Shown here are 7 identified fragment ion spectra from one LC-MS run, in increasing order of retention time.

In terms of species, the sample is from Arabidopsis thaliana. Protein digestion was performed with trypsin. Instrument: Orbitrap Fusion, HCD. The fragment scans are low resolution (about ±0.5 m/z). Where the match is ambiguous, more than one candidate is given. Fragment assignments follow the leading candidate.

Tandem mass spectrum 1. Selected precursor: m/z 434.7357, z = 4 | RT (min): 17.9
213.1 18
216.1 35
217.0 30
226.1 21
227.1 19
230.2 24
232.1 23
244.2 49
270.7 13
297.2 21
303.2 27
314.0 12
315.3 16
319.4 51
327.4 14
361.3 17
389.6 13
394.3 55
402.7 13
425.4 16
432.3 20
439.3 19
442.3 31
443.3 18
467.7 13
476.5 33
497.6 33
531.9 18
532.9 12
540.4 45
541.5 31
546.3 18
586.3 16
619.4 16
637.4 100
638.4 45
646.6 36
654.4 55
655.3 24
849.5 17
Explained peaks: y(2) +PK at 244.2, y(5) +PAK at 540.4, y(5)^2+ at 270.7, y(6) +P at 637.4, y(6)^2+ at 319.4, y(8) +PD at 849.5, y(2)-H2O at 226.1, y(6)-H2O at 619.4, b(6)-H2O at 654.4, y(6) M+1 at 638.4, b(6)-H2O M+1 at 655.3
Peptide call: SETKPESKPDPPAKPK (90%)
Modifications: none; Molecular formula: C76H126N20O26; Calculated monoisotopic mass: 1734.9152 Da; Share of listed intensity explained: 40%; Backbone bonds with an ion: 4 of 15

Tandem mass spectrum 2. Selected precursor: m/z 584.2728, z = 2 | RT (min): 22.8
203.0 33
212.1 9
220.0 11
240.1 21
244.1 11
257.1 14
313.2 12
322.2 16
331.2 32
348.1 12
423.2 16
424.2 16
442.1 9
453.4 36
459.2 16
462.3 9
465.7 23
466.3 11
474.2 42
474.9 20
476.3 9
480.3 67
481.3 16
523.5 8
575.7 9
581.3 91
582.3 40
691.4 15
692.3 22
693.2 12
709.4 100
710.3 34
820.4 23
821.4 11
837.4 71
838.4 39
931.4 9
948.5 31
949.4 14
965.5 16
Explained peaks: y(2) +FR at 322.2, y(3) +T at 423.2, y(4) +G at 480.3, y(5) +T at 581.3, y(6) +Q at 709.4, y(7) +Q at 837.4, y(8) +Q at 965.5, b(2) +SD at 203.0, b(3) +Q at 331.2, b(4) +Q at 459.2, y(4)-H2O at 462.3, y(6)-H2O at 691.4, y(7)-NH3 at 820.4, y(8)-NH3 at 948.5, b(3)-H2O at 313.2, b(4)-NH3 at 442.1, y(4) M+1 at 481.3, y(5) M+1 at 582.3, y(6) M+1 at 710.3, y(7)-NH3 M+1 at 821.4, y(7) M+1 at 838.4, y(8)-NH3 M+1 at 949.4
Peptide call: SDQQQTGTFR (99%)
Modifications: none; Molecular formula: C47H74N16O19; Calculated monoisotopic mass: 1166.5316 Da; Share of listed intensity explained: 71%; Backbone bonds with an ion: 7 of 9

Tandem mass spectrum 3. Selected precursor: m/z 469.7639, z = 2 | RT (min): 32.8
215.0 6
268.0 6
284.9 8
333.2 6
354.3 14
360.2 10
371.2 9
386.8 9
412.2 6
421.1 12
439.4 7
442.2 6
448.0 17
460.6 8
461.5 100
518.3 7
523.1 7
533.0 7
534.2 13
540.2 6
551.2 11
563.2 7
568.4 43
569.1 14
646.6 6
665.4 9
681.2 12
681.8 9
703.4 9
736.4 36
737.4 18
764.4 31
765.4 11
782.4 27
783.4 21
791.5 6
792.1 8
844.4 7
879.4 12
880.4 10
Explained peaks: y(3) +PVR at 371.2, y(4) +F at 518.3, y(5) +Y at 681.2, y(6) +T at 782.4, b(3) +RTY at 421.1, b(4) +F at 568.4, b(4)^2+ at 284.9, b(5) +P at 665.4, b(6) +V at 764.4, y(3)-NH3 at 354.3, b(4)-NH3 at 551.2, a(4) at 540.2, precursor-H2O^2+ at 460.6, b(6) M+1 at 765.4
Peptide call: RTYFPVR (99%)
Modifications: none; Molecular formula: C44H67N13O10; Calculated monoisotopic mass: 937.5134 Da; Share of listed intensity explained: 36%; Backbone bonds with an ion: 6 of 6

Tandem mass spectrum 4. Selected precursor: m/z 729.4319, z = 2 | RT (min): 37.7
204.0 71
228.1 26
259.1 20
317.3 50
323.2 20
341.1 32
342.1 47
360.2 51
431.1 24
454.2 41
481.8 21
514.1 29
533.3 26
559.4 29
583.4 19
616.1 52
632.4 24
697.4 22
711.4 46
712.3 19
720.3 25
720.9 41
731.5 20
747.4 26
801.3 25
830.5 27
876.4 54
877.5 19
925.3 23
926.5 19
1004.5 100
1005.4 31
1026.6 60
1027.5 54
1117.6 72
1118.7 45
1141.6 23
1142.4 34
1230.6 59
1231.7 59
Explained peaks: y(2) +GK at 204.0, y(3) +L at 317.3, y(5) +TD at 533.3, y(6) +V at 632.4, y(7) +D at 747.4, y(8) +E at 876.4, y(9) +K at 1004.5, y(10) +L at 1117.6, y(10)^2+ at 559.4, y(11) +I at 1230.6, y(11)^2+ at 616.1, b(2) +KV at 228.1, b(3) +I at 341.1, b(4) +L at 454.2, b(6) +KE at 711.4, b(8) +DV at 925.3, b(9) +T at 1026.6, b(9)^2+ at 514.1, b(10) +D at 1141.6, b(3)-H2O at 323.2, precursor-H2O^2+ at 720.3, b(6) M+1 at 712.3, y(8) M+1 at 877.5, y(9) M+1 at 1005.4, y(10) M+1 at 1118.7
Peptide call: KVILKEDVTDLGK (99%)
Modifications: none; Molecular formula: C65H116N16O21; Calculated monoisotopic mass: 1456.8501 Da; Share of listed intensity explained: 68%; Backbone bonds with an ion: 10 of 12

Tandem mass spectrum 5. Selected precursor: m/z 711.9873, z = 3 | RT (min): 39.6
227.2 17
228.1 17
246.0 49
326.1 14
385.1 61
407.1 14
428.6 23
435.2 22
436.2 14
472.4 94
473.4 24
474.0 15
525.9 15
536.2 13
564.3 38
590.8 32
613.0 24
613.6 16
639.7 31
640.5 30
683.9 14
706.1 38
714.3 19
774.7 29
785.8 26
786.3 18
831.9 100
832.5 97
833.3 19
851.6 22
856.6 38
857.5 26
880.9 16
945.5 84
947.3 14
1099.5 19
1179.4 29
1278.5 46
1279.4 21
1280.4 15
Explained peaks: y(2) +VK at 246.0, y(4) +PE at 472.4, y(8) at 856.6, y(12)^2+ at 714.3, y(14)^2+ +SG at 785.8, b(4) at 435.2, b(5) +E at 564.3, b(6)^2+ +S at 326.1, b(9)^2+ +GWR at 525.9, b(10) +E at 1179.4, b(11) +V at 1278.5, b(11)^2+ at 639.7, b(14)^2+ +PGD at 774.7, b(15)^2+ +D at 831.9, y(2)-H2O at 228.1, a(4) at 407.1, a(5) at 536.2, precursor-H2O^3+ at 706.1, y(4) M+1 at 473.4, y(8) M+1 at 857.5, b(11) M+1 at 1279.4
Peptide call: [-17.0265]-QGEHESGWREVPGDDPEVK (99%)
Modifications: cyclisation to pyroglutamate on the N-terminus; Molecular formula: C91H132N26O34; Calculated monoisotopic mass: 2132.9399 Da; Share of listed intensity explained: 56%; Backbone bonds with an ion: 10 of 18

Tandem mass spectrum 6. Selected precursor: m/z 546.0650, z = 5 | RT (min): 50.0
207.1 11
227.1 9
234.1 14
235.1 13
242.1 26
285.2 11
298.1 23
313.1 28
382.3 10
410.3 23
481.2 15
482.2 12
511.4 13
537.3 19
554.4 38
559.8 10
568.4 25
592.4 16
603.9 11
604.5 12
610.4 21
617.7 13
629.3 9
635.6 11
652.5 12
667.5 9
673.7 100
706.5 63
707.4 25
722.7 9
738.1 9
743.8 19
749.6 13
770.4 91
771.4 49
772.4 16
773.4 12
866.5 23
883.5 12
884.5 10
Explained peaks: y(2) +SK at 234.1, y(6) at 770.4, y(7) +I at 883.5, y(17)^3+ at 673.7, y(18)^3+ +V at 706.5, y(19)^3+ +E at 749.6, b(3) +AGL at 242.1, b(4) +A at 313.1, b(5) +P at 410.3, b(6) +A at 481.2, b(7) +E at 610.4, y(7)-NH3 at 866.5, b(12)-H2O^2+ at 554.4, a(5) at 382.3, b(7)-H2O or y(15)^3+ at 592.4, y(6) M+1 at 771.4
Peptide call: AGLAPAEVDEDGKEINPHIPEYM[+15.9949]SK (90%)
Modifications: oxidation on M23; Molecular formula: C118H184N30O42S; Calculated monoisotopic mass: 2725.2905 Da; Share of listed intensity explained: 63%; Backbone bonds with an ion: 9 of 24

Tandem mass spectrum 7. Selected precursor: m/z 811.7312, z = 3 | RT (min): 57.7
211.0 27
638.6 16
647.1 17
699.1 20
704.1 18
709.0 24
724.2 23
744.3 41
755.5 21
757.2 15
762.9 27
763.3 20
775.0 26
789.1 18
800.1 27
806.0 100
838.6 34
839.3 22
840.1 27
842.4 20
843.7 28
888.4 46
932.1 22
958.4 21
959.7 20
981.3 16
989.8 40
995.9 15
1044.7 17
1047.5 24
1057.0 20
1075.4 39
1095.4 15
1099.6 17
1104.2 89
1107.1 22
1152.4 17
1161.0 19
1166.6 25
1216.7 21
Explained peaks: y(11) at 1216.7, y(15)^2+ at 838.6, y(16)^2+ +V at 888.4, y(20)^2+ at 1075.4, y(22)^2+ +NG at 1161.0, b(2)-NH3 at 211.0, y(8) or b(9)-NH3 at 842.4, precursor-H2O^3+ at 806.0
Peptide call: LNGGDDSVTENDMKDPALLSTLK (90%)
Modifications: none; Molecular formula: C101H169N27O40S; Calculated monoisotopic mass: 2432.1741 Da; Share of listed intensity explained: 28%; Backbone bonds with an ion: 5 of 22